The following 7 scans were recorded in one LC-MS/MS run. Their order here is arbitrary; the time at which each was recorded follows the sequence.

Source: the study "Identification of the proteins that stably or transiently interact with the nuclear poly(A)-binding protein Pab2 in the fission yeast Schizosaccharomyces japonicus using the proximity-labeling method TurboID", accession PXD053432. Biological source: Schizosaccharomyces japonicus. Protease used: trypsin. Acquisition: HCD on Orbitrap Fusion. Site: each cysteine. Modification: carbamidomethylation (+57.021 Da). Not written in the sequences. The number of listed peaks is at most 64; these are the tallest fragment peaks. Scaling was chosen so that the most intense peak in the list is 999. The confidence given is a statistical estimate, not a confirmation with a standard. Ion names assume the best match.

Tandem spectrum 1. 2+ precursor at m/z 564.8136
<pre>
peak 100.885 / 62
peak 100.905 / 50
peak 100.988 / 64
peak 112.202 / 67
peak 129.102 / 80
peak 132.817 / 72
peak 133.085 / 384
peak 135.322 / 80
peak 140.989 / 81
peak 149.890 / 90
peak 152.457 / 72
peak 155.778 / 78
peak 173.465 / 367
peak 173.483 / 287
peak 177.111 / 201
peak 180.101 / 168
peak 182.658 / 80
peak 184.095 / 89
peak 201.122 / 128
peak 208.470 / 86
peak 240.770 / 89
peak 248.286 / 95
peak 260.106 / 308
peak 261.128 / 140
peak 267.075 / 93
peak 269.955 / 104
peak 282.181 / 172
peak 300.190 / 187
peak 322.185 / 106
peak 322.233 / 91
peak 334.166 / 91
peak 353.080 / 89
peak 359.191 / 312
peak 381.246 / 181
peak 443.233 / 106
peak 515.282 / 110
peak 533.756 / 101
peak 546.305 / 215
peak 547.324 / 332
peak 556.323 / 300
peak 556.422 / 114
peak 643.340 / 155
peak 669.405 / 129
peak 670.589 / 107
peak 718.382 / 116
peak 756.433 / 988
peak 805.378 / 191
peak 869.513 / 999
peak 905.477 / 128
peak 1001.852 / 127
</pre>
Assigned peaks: y4 = 443.233 | y5 = 556.323 | y6 = 669.405 | y7 = 756.433 | y8 = 869.513 | y9++ = 515.282 | b2 = 260.106
Best candidate: VCLSLINGPR
Match probability: 0.99
Recorded at 39.6 min

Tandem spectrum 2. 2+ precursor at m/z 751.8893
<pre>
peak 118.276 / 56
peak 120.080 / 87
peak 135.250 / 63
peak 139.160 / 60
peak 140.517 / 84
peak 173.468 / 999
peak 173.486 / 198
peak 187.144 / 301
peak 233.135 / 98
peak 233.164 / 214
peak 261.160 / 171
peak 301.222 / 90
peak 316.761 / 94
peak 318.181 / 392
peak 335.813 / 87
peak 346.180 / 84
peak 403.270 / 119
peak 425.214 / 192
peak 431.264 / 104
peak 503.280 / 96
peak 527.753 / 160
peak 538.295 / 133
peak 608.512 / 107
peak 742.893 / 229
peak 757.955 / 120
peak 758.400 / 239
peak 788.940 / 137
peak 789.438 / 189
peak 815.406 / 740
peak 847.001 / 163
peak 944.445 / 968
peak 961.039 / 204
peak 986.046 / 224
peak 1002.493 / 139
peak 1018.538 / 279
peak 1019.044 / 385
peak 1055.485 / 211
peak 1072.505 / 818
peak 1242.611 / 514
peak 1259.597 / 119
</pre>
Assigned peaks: y3 = 425.214 | y4 = 538.295 | y7 = 815.406 | y8 = 944.445 | y9 = 1072.505 | y11 = 1242.611 | b2 = 261.160 | b3 = 318.181 | b4 = 431.264 | y9-NH3 = 1055.485 | y9-H2O++ = 527.753 | a2 = 233.164 | a4 = 403.270 | immonium F = 120.080
Best candidate: LFGLQEGGYIYSR
Match probability: 0.99
Recorded at 49.6 min

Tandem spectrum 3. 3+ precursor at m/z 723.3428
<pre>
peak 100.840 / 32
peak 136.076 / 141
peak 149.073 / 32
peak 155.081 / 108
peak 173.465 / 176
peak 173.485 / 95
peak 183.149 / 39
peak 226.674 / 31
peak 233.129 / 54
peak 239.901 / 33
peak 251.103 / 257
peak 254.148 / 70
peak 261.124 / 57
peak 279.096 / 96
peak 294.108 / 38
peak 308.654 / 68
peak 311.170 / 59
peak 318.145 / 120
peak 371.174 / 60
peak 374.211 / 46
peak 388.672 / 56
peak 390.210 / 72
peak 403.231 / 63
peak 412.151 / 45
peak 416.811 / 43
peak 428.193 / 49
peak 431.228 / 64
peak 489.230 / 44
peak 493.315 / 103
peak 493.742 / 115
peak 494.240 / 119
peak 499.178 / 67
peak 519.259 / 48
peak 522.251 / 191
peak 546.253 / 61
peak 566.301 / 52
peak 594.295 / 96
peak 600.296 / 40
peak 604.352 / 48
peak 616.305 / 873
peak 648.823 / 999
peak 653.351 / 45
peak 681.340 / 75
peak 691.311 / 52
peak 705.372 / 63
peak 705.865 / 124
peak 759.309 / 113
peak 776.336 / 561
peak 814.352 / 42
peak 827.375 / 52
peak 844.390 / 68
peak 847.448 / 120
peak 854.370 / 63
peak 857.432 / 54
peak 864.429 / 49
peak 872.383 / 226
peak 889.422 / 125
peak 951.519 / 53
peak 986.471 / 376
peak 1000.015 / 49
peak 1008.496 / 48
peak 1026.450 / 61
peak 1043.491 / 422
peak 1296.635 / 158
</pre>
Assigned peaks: y3 = 390.210 | y4 = 519.259 | y5 = 616.305 | y5++ = 308.654 | y6 = 776.336 | y6++ = 388.672 | y7 = 889.422 | y8 = 986.471 | y8++ = 493.742 | y9 = 1043.491 | y9++ = 522.251 | y11++ = 600.296 | y12 = 1296.635 | y12++ = 648.823 | y13++ = 705.372 | b2 = 279.096 | b4 = 499.178 | b6 = 759.309 | b7 = 872.383 | b9 = 1026.450 | b7-H2O = 854.370 | a2 = 251.103 | a7 = 844.390 | int(GP) = 155.081 | int(PY-CO) = 233.129 | int(PGV) = 254.148 | int(PY) = 261.124 | int(PGVG) = 311.170 | int(YGP) = 318.145 | int(PIC) = 371.174 | int(PYL) = 374.211 | int(GPIC) = 428.193 | int(GPYL) = 431.228 | immonium Y = 136.076 | y8++ iso1 = 494.240
Best candidate: DYYGPYLPGVGPICPETNR
Match probability: 0.99
Recorded at 52.4 min

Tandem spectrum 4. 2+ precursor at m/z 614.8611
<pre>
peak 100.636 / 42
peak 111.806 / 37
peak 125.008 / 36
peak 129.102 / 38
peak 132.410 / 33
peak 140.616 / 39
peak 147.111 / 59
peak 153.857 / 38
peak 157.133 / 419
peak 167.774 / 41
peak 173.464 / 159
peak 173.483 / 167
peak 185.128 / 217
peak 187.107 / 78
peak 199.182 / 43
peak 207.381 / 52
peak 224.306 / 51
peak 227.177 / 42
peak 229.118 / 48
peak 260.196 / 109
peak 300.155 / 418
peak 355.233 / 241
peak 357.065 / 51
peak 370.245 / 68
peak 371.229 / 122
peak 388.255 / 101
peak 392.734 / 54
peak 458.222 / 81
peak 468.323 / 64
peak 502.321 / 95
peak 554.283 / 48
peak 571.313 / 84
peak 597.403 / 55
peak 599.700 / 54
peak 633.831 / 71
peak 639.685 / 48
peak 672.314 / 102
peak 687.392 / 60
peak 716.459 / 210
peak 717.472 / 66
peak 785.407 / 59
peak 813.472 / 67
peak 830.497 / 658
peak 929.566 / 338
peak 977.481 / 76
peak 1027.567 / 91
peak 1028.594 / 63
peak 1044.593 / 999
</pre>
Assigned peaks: y1 = 147.111 | y2 = 260.196 | y4 = 502.321 | y6 = 716.459 | y7 = 830.497 | y8 = 929.566 | y9 = 1044.593 | b2 = 185.128 | b3 = 300.155 | y1-H2O = 129.102 | y5-H2O = 597.403 | y7-NH3 = 813.472 | y9-NH3 = 1027.567 | a2 = 157.133 | int(II) = 227.177 | int(LD) = 229.118 | int(NTLE) = 458.222
Best candidate: ALDVNTLEIIK
Match probability: 0.99
Recorded at 47.5 min

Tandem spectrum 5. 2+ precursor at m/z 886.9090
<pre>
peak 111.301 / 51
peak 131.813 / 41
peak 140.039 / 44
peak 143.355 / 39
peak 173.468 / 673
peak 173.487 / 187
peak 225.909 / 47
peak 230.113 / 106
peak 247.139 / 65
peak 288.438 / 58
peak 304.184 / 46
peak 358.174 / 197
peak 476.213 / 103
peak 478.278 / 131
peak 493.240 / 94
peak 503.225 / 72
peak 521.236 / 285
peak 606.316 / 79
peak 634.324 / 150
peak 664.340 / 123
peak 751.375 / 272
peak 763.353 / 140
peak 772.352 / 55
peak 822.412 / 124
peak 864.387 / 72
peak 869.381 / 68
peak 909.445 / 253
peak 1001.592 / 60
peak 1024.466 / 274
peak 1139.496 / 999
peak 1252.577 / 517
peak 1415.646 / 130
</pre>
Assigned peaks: y4 = 478.278 | y6 = 664.340 | y7 = 751.375 | y8 = 822.412 | y9 = 909.445 | y10 = 1024.466 | y11 = 1139.496 | y12 = 1252.577 | y13 = 1415.646 | y14++ = 772.352 | b3 = 230.113 | b4 = 358.174 | b5 = 521.236 | b6 = 634.324 | b8 = 864.387 | y14-H2O++ = 763.353 | b5-H2O = 503.225 | a5 = 493.240
Best candidate: TGAQYIDDSASGEGFVR
Match probability: 0.99
Recorded at 36.4 min

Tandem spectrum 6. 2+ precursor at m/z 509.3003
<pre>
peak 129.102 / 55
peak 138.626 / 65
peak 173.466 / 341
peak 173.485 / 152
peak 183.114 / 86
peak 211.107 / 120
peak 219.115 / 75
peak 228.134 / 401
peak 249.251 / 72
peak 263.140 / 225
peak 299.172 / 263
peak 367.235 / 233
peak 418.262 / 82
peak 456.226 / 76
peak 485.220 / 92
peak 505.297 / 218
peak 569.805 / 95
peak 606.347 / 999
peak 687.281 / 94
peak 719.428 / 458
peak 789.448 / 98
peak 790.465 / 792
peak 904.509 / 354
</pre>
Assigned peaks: y4 = 418.262 | y5 = 505.297 | y6 = 606.347 | y7 = 719.428 | y8 = 790.465 | y9 = 904.509 | b2 = 228.134 | b3 = 299.172 | y1-H2O = 129.102 | b2-NH3 = 211.107
Best candidate: LNALTSTLGK
Match probability: 0.99
Recorded at 32.1 min

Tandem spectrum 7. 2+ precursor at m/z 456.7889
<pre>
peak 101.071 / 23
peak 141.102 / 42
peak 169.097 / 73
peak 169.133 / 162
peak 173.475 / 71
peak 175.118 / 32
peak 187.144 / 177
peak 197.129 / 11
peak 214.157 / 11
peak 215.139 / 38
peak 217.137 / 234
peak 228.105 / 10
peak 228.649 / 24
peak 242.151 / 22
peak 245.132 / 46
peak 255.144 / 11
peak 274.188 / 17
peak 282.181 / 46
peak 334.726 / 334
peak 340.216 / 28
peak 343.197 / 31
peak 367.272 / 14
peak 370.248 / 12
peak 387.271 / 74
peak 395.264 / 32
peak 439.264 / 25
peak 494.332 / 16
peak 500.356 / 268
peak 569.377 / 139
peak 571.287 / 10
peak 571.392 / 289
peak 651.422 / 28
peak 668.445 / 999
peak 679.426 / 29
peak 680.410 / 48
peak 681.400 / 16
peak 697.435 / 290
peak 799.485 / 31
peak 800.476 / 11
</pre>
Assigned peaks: y1 = 175.118 | y2 = 274.188 | y3 = 387.271 | y4 = 500.356 | y5 = 571.392 | y6 = 668.445 | y6++ = 334.726 | y7 = 799.485 | b2 = 245.132 | y3-NH3 = 370.248 | y6-NH3 = 651.422 | a2 = 217.137 | int(PA-CO) = 141.102 | int(PA) = 169.097 | int(PAI) = 282.181 | int(PAII) = 395.264 | int(PAIIV) = 494.332
Best candidate: IMPAIIVR
Match probability: 0.99
Recorded at 39.1 min